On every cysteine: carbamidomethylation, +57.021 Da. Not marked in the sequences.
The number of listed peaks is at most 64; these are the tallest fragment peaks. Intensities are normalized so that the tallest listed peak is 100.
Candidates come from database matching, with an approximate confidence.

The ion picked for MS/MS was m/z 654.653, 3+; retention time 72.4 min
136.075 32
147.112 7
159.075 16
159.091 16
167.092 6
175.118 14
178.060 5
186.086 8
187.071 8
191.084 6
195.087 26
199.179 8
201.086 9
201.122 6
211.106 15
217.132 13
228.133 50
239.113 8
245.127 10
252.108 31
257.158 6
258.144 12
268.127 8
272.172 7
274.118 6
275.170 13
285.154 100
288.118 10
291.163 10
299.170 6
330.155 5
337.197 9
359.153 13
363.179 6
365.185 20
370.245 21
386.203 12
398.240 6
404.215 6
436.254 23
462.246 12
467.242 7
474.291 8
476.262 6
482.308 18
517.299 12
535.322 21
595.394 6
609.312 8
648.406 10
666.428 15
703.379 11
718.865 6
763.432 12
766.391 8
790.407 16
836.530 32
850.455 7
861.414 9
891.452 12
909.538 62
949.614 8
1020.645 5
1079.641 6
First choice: GHGIPFQGNYTSWLEQK
Confidence in the match: almost certain, 99%
Next best: n/a
Elemental formula: C90H128N24O26; Explained intensity: 26%; Bond coverage: 11 of 16; Protein's organism: Nitrospira moscoviensis; Precursor neutral mass: 1960.937 Da; Order not shown by the fragments: G1-H2, I4-P5, Q7-Y10
Explained peaks: 136.075 (imm. Y), 252.108 (b3), 195.087 (b2), 159.091 (imm. W), 790.407 (y6), 275.170 (y2), 386.203 (y3-H2O), 258.144 (y2-NH3), 517.299 (y4), 891.452 (y7), 462.246 (b5), 703.379 (y5), 609.312 (b6), 147.112 (y1), 404.215 (y3), 167.092 (a2), 257.158 (y2-H2O)
Probable co-eluting peptide: SAEAIGLAIPIPR [z=2] - 159.075 (b2), 175.118 (y1), 272.172 (y2), 288.118 (b3), 359.153 (b4), 482.308 (y4), 595.394 (y5), 666.428 (y6), 836.530 (y8), 949.614 (y9)

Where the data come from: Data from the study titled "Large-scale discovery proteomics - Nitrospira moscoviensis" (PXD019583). The sample material stems from Nitrospira moscoviensis. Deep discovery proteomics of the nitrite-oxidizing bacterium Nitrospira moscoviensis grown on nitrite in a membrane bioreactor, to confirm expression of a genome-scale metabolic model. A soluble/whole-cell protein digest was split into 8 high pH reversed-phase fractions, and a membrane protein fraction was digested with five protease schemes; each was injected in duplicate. Sample details: run type: fraction series; strain: M-1; genome: NZ_CP011801.1; material: cells; medium: NOB mineral salts medium with nitrite; setting: membrane bioreactor, steady state; extract: soluble protein fraction, high pH reversed-phase fractionated; fraction: high pH fraction 8. Protease for the digest: trypsin. The experiment used Q Exactive as its mass spectrometer.